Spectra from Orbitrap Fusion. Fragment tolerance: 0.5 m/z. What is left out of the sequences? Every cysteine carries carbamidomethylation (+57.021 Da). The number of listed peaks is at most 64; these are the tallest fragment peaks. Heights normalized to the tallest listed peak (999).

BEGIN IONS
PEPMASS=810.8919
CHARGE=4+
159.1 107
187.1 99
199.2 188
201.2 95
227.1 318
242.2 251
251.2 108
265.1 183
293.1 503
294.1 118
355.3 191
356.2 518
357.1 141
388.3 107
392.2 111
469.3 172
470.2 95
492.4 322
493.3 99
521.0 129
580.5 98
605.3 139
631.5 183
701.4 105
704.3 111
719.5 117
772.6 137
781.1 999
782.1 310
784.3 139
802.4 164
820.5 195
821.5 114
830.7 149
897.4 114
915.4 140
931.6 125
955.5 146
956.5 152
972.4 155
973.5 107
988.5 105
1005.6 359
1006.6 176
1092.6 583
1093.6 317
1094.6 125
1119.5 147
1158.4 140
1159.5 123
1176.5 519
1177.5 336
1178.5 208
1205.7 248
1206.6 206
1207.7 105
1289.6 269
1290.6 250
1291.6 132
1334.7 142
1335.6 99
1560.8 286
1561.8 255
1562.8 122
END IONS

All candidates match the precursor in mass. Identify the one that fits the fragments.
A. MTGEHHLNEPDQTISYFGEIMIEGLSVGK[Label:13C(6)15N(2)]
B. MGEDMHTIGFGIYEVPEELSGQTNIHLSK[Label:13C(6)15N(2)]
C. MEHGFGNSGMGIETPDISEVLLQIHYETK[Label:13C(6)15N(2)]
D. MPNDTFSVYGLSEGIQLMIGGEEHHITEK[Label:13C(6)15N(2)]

Option B. How many b and y ions match? 4 for A, 21 for B, 5 for C and 3 for D.

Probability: 0.99
Annotated peaks: y2 = 242.2; y3 = 355.3; y4 = 492.4; y5 = 605.3; y6 = 719.5; y7 = 820.5; y9 = 1005.6; y10 = 1092.6; y11 = 1205.7; y12 = 1334.7; y14 = 1560.8; y14²⁺ = 781.1; y14³⁺ = 521.0; y15²⁺ = 830.7; b8 = 915.4; b9 = 972.4; b10 = 1119.5; b11 = 1176.5; b12 = 1289.6; b7-H2O = 784.3; b8-H2O = 897.4; b11-H2O = 1158.4; b6 or y6-H2O = 701.4; b7 or y7-H2O = 802.4; y4 isotope = 493.3; y7 isotope = 821.5; b9 isotope = 973.5; y9 isotope = 1006.6; y10 isotope = 1093.6; b11-H2O isotope = 1159.5; b11 isotope = 1177.5; y11 isotope = 1206.6; b12 isotope = 1290.6; y12 isotope = 1335.6; y14 isotope = 1561.8